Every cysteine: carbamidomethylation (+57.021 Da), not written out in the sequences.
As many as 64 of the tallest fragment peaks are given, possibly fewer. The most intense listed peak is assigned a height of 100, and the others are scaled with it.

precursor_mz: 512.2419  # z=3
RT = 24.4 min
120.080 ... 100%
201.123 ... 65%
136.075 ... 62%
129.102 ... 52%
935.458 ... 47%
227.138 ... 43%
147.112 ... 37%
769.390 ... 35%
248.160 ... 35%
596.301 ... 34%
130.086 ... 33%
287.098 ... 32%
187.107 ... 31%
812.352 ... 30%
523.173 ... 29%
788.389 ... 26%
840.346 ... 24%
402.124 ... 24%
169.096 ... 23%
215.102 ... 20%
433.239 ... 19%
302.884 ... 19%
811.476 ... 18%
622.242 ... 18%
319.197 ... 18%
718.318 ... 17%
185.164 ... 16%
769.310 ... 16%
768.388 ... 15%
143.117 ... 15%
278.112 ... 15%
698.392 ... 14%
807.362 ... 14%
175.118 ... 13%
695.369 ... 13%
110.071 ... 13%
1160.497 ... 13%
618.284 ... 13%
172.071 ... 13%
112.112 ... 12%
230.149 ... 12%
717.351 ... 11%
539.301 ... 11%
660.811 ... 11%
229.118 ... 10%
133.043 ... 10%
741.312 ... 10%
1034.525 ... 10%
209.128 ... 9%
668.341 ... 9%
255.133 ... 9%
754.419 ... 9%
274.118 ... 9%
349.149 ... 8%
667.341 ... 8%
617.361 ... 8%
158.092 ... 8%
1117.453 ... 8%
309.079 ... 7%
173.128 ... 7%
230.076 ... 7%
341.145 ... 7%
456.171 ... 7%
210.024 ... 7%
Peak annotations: 147.112 = y1 | 248.160 = y2 | 319.197 = y3 | 433.239 = y4 | 596.301 = y5 | 695.369 = y6 | 660.811 = y12^2+ | 718.318 = y13^2+ | 215.102 = b2 | 523.173 = b5 | 622.242 = b6 | 769.310 = b7 | 840.346 = b8 | 129.102 = y1-18 | 130.086 = y1-17 | 230.149 = y2-18 | 187.107 = a2 | 741.312 = a7 | 812.352 = a8 | 172.071 = internal-GN | 278.112 = internal-YN | 287.098 = internal-DGN | 309.079 = internal-GND(+21.98) | 349.149 = internal-YNA | 120.080 = immonium F | 136.075 = immonium Y
Top hit: VDGNDVFAVYNATK + a sodium ion in place of a proton (+21.982 Da) (site open) - 90%
From protein: 2-oxoisovalerate dehydrogenase subunit alpha, mitochondrial (Bckdha, P50136) | Measured neutral mass: 1533.704 Da

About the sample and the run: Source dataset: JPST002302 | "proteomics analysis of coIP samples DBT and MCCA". The material is from Mus musculus. Sample conditions: treatment: anti-DBT antibody pull-down. Digestion was done with trypsin. Spectra were acquired by HCD fragmentation; the instrument was Q Exactive.